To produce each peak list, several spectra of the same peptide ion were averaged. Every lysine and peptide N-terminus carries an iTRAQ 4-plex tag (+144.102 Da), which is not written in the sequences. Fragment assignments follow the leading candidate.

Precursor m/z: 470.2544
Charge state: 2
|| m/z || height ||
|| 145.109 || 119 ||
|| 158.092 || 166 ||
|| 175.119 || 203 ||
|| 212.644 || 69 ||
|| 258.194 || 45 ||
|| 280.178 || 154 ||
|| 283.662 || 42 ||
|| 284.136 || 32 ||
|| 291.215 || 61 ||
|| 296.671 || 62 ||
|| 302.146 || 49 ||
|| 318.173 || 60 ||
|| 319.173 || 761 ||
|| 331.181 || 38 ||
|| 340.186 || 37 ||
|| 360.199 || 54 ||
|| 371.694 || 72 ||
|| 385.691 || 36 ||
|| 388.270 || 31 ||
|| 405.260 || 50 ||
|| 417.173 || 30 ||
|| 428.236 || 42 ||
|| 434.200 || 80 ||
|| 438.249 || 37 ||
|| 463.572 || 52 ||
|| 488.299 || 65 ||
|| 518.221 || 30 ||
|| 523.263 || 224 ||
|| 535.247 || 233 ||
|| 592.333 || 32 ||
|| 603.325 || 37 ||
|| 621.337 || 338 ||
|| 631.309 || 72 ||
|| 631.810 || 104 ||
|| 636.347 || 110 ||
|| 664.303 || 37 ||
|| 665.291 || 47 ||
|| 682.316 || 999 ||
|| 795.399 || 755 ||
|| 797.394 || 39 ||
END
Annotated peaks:
175.119  y1 +R
319.173  y3 +SG
434.200  y4 +D
535.247  y5 +T
682.316  y6 +F
258.194  b1 +I
405.260  b2 +F
621.337  b4 +TD
158.092  y1-NH3
302.146  y3-NH3
417.173  y4-NH3
518.221  y5-NH3
664.303  y6-H2O
665.291  y6-NH3
488.299  b3-H2O
603.325  b4-H2O
145.109  tag ion
Match: IFTDSGR [very high, 99%]
PTMs: only the fixed ones
Calculated monoisotopic mass: 938.4943 Da
Matched intensity: 60%
Backbone bonds with an ion: 5 of 6

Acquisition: Sample organism: Plasmodium falciparum. Peptides were fragmented with HCD.